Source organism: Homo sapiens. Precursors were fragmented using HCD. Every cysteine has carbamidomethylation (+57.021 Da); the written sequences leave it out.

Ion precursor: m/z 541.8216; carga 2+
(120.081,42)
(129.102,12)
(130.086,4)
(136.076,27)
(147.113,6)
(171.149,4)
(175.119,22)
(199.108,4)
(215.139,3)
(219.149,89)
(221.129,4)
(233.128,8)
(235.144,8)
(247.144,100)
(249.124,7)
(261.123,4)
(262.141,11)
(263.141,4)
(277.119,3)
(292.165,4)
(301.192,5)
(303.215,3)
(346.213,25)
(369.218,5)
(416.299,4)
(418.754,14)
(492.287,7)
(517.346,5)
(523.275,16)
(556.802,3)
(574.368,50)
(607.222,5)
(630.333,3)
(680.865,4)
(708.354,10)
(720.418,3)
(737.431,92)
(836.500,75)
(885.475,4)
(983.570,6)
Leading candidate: VFVYGTLKR (99%)
Modifications: none | Calculated mass: 1081.6284 Da | Error: +0.2 ppm | Cleavages seen: 8 of 8 | Protein's organism: Homo sapiens | Observed mass: 1081.629 Da | Order taken from the database: none
What each peak is: 175.119 = y_1, 303.215 = y_2, 416.299 = y_3, 517.346 = y_4, 574.368 = y_5, 737.431 = y_6, 369.218 = y_6^2, 836.500 = y_7, 418.754 = y_7^2, 983.570 = y_8, 492.287 = y_8^2, 247.144 = b_2, 346.213 = b_3, 219.149 = a_2, 215.139 = int. TL, 235.144 = int. VY-CO, 263.141 = int. VY, 120.081 = F immonium, 136.076 = Y immonium